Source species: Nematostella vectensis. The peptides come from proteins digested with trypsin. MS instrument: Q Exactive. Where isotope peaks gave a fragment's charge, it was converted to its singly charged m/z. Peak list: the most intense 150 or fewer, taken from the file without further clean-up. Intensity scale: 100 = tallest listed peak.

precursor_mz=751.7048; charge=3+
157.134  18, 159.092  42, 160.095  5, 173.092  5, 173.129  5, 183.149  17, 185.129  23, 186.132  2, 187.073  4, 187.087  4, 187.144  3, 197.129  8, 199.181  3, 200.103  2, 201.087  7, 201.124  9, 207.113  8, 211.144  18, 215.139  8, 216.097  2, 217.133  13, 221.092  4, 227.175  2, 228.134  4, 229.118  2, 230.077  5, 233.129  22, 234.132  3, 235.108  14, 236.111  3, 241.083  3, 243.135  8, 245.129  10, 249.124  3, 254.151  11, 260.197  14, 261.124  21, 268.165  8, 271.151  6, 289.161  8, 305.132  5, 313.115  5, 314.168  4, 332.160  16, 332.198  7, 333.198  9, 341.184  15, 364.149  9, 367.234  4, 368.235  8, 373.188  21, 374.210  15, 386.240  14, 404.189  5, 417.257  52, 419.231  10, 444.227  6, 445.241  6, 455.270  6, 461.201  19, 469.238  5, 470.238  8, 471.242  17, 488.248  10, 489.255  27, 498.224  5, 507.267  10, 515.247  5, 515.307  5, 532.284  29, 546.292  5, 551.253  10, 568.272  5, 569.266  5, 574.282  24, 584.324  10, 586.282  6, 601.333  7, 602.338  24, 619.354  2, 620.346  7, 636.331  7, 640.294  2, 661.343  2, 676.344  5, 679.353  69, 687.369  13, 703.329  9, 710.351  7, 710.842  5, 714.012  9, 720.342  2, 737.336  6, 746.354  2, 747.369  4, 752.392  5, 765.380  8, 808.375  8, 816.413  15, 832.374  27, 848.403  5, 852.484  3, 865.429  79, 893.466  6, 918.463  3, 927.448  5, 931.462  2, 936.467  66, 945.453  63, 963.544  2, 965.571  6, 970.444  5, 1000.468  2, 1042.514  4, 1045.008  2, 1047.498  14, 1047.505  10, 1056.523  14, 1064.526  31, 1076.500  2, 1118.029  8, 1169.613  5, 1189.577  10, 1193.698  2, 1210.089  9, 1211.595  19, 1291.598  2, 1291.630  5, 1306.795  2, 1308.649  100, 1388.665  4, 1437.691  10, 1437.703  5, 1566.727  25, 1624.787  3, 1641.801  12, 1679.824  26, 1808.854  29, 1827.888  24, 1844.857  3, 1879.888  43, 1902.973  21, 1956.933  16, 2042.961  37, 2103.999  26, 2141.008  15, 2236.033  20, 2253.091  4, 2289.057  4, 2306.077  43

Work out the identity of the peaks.
y4 (417.257), y5 (532.284), y6 (679.353), y7 (865.429), y8 (936.467), y9 (1064.526), y10 (1211.595), y11 (1308.649), y12 (1437.691), y13 (1566.727), y14 (1679.824), y15 (1808.854), y16 (1879.888), y17 (2042.961), y18(3+) (714.012), b2 (211.144), b3 (374.210), b4 (445.241), b5 (574.282), b6 (687.369), b7 (816.413), b8 (945.453), b9 (1042.514), b10 (1189.577), b12 (1388.665), y6-H2O (661.343), y7-NH3 (848.403), y8-H2O (918.463), y9-NH3 (1047.498), y11-NH3 (1291.630), y12-H2O(2+) (710.351), y12-NH3(2+) (710.842), b8-H2O (927.448), a2 (183.149), a5 (546.292), parent (2253.091), int. AE-CO (173.092), int. QA (200.103), int. AE (201.087), int. YA-CO (207.113), int. EI-CO (215.139), int. PF-CO (217.133), int. DGG (230.077), int. PY-CO (233.129), int. YA (235.108), int. EI (243.135), int. PF (245.129), int. PY (261.124), int. GGR (271.151), int. PYA (332.160), int. YAE (364.149), int. PFQ (373.188), int. PFQA (444.227), int. PYAE (461.201), int. PYAEIE (703.329), immonium W (159.092), immonium W iso1 (160.095), int. PY-CO iso1 (234.132), int. YA iso1 (236.111)

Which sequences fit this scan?
LPYAEIEEPFQAWFDGGRK [99%]